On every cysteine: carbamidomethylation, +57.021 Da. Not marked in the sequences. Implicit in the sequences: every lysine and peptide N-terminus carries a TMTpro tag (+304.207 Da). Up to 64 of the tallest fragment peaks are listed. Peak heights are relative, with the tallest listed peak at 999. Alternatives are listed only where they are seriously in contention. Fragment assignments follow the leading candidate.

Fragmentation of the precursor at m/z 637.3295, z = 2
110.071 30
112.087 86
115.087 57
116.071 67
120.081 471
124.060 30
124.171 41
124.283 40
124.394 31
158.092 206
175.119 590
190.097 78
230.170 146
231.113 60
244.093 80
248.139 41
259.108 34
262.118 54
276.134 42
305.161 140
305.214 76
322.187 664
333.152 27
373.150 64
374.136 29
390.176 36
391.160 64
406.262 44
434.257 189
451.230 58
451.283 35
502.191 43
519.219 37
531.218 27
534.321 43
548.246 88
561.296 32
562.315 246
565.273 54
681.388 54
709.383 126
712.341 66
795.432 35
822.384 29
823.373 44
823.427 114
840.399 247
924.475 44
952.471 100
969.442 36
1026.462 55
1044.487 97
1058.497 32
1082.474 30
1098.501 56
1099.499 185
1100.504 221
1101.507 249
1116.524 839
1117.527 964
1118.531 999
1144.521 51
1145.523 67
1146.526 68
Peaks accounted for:
175.12 → y1 +R
322.19 → y2 +F
451.23 → y3 +E
565.27 → y4 +N
712.34 → y5 +F
840.40 → y6 +Q
434.26 → b1 +E
562.32 → b2 +Q
709.38 → b3 +F
823.43 → b4 +N
952.47 → b5 +E
158.09 → y1-NH3
305.16 → y2-NH3
548.25 → y4-NH3
822.38 → y6-H2O
823.37 → y6-NH3
406.26 → a1
534.32 → a2
681.39 → a3
795.43 → a4
924.48 → a5
373.15 → int(FNE-H2O)
390.18 → int(QFN)
391.16 → int(FNE)
519.22 → int(QFNE)
112.09 → Imm-R-NH3
120.08 → Imm-F
305.21 → intact tag
Candidate: EQFNEFR (0.99)
Error: +1.7 ppm
Share of listed intensity explained: 45%
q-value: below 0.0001
Protein match: Reticulocalbin-1 (RCN1, Q15293)
Protein positions: 250-256
Organism: Homo sapiens
Observed mass: 1272.644 Da
Residues whose order the peaks leave open: none

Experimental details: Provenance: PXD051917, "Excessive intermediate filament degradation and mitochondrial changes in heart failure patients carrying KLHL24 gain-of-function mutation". The sample was taken from Homo sapiens. Proteolysis: trypsin. These are HCD spectra acquired on Orbitrap Exploris 480.